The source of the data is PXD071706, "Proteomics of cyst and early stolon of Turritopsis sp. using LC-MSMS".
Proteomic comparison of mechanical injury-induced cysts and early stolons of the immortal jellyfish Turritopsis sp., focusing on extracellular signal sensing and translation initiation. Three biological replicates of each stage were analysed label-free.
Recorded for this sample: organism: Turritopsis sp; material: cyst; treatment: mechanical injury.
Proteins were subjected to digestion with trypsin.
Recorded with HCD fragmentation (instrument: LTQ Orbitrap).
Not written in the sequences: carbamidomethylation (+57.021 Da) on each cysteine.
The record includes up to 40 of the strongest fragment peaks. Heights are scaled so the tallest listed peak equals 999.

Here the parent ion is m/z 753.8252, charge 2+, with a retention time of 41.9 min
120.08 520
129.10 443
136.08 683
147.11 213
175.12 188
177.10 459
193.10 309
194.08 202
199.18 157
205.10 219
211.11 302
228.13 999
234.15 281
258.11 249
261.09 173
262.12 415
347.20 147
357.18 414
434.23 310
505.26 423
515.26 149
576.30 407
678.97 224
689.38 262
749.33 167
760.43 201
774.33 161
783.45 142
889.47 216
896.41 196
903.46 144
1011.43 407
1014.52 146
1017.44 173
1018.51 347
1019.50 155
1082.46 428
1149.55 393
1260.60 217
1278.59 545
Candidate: GFGYADFDSAEEAK
P(correct): 99%
PTMs: none
Calculated mass: 1505.6311 Da
Mass error: +3.2 ppm
Matched intensity: 35%
Bond coverage: 8 of 13
Observed mass: 1505.636 Da
Order taken from the database: G1-F2, D8-E11, E12-A13
Fragment ions:
  120.08 immonium F
  129.10 y1-H2O
  136.08 immonium Y
  147.11 y1
  177.10 a2
  205.10 b2
  262.12 b3
  347.20 y3
  749.33 y7
  896.41 y8
  1011.43 y9
  1082.46 y10